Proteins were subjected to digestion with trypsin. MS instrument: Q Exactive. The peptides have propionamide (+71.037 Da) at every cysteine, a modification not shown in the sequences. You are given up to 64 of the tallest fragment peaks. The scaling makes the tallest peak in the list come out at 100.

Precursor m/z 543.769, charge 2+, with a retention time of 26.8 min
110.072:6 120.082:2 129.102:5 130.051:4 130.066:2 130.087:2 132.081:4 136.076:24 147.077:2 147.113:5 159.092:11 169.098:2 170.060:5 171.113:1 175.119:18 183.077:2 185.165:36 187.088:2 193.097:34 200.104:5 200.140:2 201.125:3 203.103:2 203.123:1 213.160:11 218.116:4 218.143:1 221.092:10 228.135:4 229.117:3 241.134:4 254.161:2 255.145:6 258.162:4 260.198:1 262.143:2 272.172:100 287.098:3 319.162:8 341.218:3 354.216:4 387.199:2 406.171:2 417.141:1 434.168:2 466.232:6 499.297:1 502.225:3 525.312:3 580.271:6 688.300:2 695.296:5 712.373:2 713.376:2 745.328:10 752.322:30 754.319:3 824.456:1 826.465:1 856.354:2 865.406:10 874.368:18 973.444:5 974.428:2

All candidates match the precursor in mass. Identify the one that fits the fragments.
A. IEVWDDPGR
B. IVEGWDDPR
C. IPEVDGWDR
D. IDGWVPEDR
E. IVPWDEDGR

Final answer: B, IVEGWDDPR.

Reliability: 90%
Labelled peaks: 159.09 immonium W, 175.12 y1, 185.17 a2, 201.13 internal VE-CO, 213.16 b2, 229.12 internal VE, 254.16 y2-H2O, 255.15 y2-NH3, 272.17 y2, 387.20 y3, 417.14 internal WDD, 502.23 y4, 688.30 y5, 745.33 y6, 856.35 y7-H2O, 874.37 y7, 973.44 y8
Apparently also in the isolation window: GYIGDNFGDK (2+), giving 147.11 y1, 221.09 b2, 319.16 y3, 466.23 y4, 580.27 y5, 695.30 y6, 752.32 y7, 865.41 y8